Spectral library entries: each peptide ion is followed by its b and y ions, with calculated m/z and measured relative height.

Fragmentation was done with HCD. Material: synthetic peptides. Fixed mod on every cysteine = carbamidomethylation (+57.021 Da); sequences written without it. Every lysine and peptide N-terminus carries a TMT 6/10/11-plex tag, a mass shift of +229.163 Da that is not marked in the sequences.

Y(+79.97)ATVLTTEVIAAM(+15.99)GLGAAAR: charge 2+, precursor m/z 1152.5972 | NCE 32
175.119 44 y1+
246.156 12 y2+
317.193 7 y3+
388.230 12 y4+
473.200 56 b1+
544.237 44 b2+
558.336 7 y6+
615.357 22 y7+
645.285 44 b3+
744.353 89 b4+
762.393 10 y8+
830.459 34 y17++
833.430 17 y9+
857.437 100 b5+
904.467 42 y10+
958.485 17 b6+
1017.551 27 y11+
1116.619 25 y12+
1188.575 31 b8+
1245.662 16 y13+
1287.644 41 b9+
1346.710 22 y14+
1400.728 35 b10+
1447.757 34 y15+
1471.765 24 b11+
1542.802 18 b12+
1560.841 30 y16+
1659.910 8 y17+
1831.995 8 y19+

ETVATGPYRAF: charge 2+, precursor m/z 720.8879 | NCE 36
166.086 12 y1+
237.123 10 y2+
327.174 1 y5++
359.213 92 b1+
393.224 11 y3+
460.260 82 b2+
556.288 4 y4+
559.329 77 b3+
602.830 84 b9++
630.366 87 b4+
638.348 15 b10++
653.341 13 y5+
710.362 30 y6+
731.414 56 b5+
788.435 100 b6+
811.410 25 y7+
882.447 43 y8+
885.488 3 b7+
981.515 23 y9+
1048.551 13 b8+
1082.563 51 y10+

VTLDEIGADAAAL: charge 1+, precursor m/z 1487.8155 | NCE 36
329.239 42 b1+
430.286 37 b2+
543.370 16 b3+
658.397 100 b4+
787.440 77 b5+
900.524 17 b6+
957.545 18 b7+
1028.583 6 b8+
1143.609 25 b9+
1214.647 8 b10+
1285.684 5 b11+
1356.721 1 b12+

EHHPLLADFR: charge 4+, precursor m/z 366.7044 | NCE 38
175.119 31 y1+
248.639 2 b2++
317.169 68 b3++
322.187 100 y2+
359.213 23 b1+
365.695 23 b4++
422.237 15 b5++
437.214 21 y3+
478.779 1 b6++
496.272 94 b2+
508.251 10 y4+
621.336 2 y5+
633.331 43 b3+